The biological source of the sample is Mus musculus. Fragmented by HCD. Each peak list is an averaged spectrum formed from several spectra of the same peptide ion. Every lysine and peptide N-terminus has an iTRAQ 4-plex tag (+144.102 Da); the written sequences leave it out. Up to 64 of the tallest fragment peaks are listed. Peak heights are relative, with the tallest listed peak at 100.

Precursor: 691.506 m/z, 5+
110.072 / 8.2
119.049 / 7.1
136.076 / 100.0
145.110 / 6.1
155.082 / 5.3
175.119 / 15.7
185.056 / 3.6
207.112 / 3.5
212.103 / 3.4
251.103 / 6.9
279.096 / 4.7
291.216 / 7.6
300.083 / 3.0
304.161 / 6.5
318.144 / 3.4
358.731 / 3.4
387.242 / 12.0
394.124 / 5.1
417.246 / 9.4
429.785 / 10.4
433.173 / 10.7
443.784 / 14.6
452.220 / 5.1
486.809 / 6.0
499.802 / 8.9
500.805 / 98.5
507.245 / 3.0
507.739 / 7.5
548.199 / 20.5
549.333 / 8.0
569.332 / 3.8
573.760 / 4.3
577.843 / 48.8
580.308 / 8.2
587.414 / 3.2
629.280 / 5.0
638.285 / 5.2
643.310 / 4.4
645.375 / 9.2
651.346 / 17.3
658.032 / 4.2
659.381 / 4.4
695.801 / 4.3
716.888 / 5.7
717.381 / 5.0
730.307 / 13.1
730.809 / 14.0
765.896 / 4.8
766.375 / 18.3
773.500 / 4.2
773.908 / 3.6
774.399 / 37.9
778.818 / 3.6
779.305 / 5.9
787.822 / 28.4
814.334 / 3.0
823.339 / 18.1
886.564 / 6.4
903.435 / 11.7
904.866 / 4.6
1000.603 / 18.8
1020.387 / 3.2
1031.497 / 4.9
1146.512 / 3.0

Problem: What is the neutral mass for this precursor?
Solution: M = (m/z − 1.00728) × 5 = 3452.494 Da.

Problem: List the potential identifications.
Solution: GLKEGINPGYDDYADS[Phospho]DEDQHDAYLER
Confidence: 99%

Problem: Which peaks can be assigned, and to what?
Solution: imm. H = 110.07; imm. Y = 136.08; whole tag = 145.11; internal PG = 155.08; y1 = 175.12; internal NP = 212.10; internal YD-CO = 251.10; internal YD = 279.10; y2 = 304.16; internal PGY = 318.14; b4++ = 358.73; b5++ = 387.24; internal YDD = 394.12; y3 = 417.25; internal PGYD = 433.17; b6++ = 443.78; y7++ = 452.22; b7++ = 500.81; y8-H2O++ = 507.25; y8-NH3++ = 507.74; internal PGYDD = 548.20; b8++ = 549.33; b9-NH3++ = 569.33; y9++ = 573.76; b9++ = 577.84; y4 = 580.31; b3 = 587.41; y10-H2O++ = 629.28; y10++ = 638.29; y5 = 651.35; b10++ = 659.38; y11++ = 695.80; b11++ = 716.89; b11++ isotope = 717.38; y12-H3PO4++ = 730.31; y12-H3PO4++ isotope = 730.81; b12-NH3++ = 765.90; y6 = 766.38; b12++ = 774.40; y12++ = 779.31; y13-H3PO4++ = 787.82; y14-H3PO4++ = 823.34; b6 = 886.56; y7 = 903.44; y15-H3PO4++ = 904.87; b7 = 1000.60; y8 = 1031.50; y9 = 1146.51